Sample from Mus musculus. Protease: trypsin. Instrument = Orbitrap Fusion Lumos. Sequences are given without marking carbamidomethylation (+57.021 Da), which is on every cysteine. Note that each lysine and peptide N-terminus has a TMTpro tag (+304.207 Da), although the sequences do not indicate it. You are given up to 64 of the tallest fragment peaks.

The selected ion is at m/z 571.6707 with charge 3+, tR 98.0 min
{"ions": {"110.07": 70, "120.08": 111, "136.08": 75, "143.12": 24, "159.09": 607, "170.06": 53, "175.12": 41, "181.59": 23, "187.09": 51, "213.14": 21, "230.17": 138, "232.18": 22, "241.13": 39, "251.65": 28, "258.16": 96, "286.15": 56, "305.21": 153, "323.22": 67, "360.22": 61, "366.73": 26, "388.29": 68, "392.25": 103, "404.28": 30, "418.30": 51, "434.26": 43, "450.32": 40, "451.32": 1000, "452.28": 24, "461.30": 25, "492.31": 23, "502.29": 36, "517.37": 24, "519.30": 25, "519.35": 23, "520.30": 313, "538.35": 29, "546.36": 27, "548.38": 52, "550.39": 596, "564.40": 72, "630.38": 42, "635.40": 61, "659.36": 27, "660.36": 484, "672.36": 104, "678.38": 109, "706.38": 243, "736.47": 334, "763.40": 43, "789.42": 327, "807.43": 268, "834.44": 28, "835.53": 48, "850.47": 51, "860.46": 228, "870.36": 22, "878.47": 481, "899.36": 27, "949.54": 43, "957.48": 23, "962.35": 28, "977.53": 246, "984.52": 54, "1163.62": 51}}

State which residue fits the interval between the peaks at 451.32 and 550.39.
Peak-to-peak difference 99.07; matches valine (V), residue mass 99.07.

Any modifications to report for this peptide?
No reportable modification.

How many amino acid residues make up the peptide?
9 residues long.

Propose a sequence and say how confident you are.
SQWTAVWVK (prob. 99%)

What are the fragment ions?
451.32 y1, 550.39 y2, 736.47 y3, 835.53 y4, 392.25 b1, 520.30 b2, 706.38 b3, 807.43 b4, 878.47 b5, 977.53 b6, 1163.62 b7, 360.22 y3-NH3²⁺, 502.29 b2-H2O, 789.42 b4-H2O, 860.46 b5-H2O, 492.31 a2, 850.47 a5, 949.54 a6, 258.16 internal VW-CO, 286.15 internal VW, 159.09 immonium W, 305.21 tag ion

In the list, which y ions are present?
y1, y2, y3 and y4.